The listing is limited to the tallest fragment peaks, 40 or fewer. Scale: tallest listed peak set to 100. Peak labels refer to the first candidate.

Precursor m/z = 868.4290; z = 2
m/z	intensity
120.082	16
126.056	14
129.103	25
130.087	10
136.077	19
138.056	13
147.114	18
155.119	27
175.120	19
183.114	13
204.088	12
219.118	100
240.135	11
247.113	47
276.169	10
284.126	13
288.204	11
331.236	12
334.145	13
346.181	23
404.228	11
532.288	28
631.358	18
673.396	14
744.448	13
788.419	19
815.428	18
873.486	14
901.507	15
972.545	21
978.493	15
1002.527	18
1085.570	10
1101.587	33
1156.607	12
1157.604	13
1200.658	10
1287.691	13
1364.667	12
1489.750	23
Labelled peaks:
147.114	y1 +K
331.236	y3 +AL
673.396	y6 +ENV
788.419	y7 +D
901.507	y8 +L
972.545	y9 +A
1101.587	y10 +E
1200.658	y11 +V
1287.691	y12 +S
1489.750	y14 +SD
247.113	b2 +M(+15.99)V
334.145	b3 +S
129.103	y1-18
130.087	y1-17
183.114	b2-64
219.118	a2
Call: M(+15.99)VSDSVEALDENVALK [firm]
Elemental formula: C72H122N18O29S | Precursor error: +5.1 ppm | Matched intensity: 51% | Bond coverage: 11 of 15 | Order taken from the database: M1-V2, E11-V13, A14-L15

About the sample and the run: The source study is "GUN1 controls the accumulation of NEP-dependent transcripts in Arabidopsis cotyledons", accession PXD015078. The sample was prepared from Arabidopsis thaliana. The enzyme used for digestion was trypsin. For these measurements the instrument was Q Exactive.